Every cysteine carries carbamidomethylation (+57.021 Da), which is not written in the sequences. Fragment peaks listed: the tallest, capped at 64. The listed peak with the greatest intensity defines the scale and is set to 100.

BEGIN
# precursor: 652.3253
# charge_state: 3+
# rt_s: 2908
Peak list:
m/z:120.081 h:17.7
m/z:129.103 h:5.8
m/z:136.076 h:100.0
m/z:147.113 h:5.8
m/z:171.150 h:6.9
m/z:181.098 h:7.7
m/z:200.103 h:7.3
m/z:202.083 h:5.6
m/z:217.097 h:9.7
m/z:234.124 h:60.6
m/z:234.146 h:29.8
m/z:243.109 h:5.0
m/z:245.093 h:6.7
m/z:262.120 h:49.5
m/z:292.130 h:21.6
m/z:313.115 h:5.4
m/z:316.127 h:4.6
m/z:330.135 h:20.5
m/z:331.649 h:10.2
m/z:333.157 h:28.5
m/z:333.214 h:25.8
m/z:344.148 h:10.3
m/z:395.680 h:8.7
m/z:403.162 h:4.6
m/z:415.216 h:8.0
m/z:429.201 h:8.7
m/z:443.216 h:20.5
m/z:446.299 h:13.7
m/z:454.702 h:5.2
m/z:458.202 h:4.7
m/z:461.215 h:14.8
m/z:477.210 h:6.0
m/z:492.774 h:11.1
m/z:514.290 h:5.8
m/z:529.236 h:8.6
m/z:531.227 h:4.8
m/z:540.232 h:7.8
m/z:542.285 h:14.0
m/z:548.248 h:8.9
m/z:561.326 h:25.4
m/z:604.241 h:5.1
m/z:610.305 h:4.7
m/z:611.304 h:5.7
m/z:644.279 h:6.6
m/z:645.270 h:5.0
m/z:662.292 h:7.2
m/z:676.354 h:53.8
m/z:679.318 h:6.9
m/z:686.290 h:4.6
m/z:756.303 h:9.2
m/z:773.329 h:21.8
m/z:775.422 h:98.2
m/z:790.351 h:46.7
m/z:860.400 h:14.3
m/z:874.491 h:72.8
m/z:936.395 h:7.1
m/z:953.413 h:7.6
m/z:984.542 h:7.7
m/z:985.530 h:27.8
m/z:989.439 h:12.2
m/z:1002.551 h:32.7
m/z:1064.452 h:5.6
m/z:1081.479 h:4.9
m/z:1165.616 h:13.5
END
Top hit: NFAQSNQYQVVDDIVSK, confident, 99%
Modified residues: none
Chemical formula: C85H131N23O30
Calculated monoisotopic mass: 1953.9432 Da
Explained intensity: 83%
Bond coverage: 15 of 16
Source protein: Protein DBF4 homolog A (DBF4, Q9UBU7)
Species: Homo sapiens
Peak annotations: {"imm(Y)": 136.08, "y_7": 775.42, "y_8": 874.49, "a_2": 234.12, "y_6": 676.35, "b_2": 262.12, "b_7": 790.35, "y_9": 1002.55, "y_2": 234.15, "b_3": 333.16, "y_9-NH3": 985.53, "y_3": 333.21, "y_5": 561.33, "b_7-NH3": 773.33, "internal QY": 292.13, "internal VDDI": 443.22, "imm(F)": 120.08, "b_4": 461.22, "y_4": 446.30, "y_10": 1165.62, "y_9-H2O(2+)": 492.77, "internal DDI": 344.15, "b_5": 548.25, "internal VVDD": 429.20, "y_9-H2O": 984.54, "b_8": 953.41, "internal AQ": 200.10, "b_6": 662.29, "b_8-NH3": 936.40, "b_2-NH3": 245.09, "b_6-H2O": 644.28, "y_1-H2O": 129.10, "y_1": 147.11, "internal SN": 202.08, "b_9-NH3": 1064.45, "b_6-NH3": 645.27, "internal NQ": 243.11, "b_9": 1081.48, "b_5-NH3": 531.23, "internal QSNQ": 458.20, "b_3-NH3": 316.13}

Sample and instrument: The sample derives from Homo sapiens. Protease used: trypsin. Fragmentation was carried out by HCD.